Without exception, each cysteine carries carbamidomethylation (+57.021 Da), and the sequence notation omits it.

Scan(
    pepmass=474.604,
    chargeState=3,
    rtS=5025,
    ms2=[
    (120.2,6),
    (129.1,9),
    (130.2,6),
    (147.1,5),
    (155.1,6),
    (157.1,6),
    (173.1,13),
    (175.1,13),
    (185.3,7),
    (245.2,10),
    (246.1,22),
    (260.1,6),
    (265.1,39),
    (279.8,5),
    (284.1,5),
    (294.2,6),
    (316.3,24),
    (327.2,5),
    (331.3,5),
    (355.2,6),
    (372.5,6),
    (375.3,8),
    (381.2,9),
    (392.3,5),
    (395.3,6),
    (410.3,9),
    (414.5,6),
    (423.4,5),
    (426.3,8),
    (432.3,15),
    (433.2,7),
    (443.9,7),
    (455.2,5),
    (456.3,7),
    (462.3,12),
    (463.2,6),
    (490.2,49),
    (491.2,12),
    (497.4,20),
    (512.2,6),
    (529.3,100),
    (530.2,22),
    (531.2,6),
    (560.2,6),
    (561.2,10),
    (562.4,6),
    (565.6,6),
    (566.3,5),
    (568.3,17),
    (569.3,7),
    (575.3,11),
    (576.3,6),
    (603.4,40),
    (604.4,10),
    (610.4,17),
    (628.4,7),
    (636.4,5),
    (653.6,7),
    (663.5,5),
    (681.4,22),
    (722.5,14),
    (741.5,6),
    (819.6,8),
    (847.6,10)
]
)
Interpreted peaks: [(147.1, "y1"), (331.3, "y3"), (462.3, "y4"), (722.5, "y6"), (819.6, "y7"), (410.3, "y7++"), (375.3, "b3"), (490.2, "b4"), (603.4, "b5"), (847.6, "b7"), (129.1, "y1-H2O"), (575.3, "y5 or a5"), (120.2, "immonium F"), (491.2, "b4 M+1"), (604.4, "b5 M+1")]
Top hit: ARFDLPFIMAIK (0.99)
Formula: C68H108N16O15S
Monoisotopic mass: 1420.7901 Da
Backbone bonds with an ion: 8 of 11
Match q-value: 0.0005
Observed mass: 1420.790 Da

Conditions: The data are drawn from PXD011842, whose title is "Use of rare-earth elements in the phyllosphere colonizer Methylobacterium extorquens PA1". The sample under study is from Methylorubrum extorquens PA1. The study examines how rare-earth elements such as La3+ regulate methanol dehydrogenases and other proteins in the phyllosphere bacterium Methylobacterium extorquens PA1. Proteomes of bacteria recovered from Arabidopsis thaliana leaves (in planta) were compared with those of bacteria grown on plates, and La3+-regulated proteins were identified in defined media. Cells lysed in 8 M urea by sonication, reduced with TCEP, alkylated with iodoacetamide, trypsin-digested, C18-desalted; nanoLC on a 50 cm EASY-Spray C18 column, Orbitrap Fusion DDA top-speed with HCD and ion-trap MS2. The sample: strain: PA1; material: bacterial cells. Proteins were proteolysed with trypsin. The measurements used Orbitrap Fusion as the mass spectrometer and HCD for fragmentation. Fragments were measured at unit resolution, so match them within 0.5 m/z.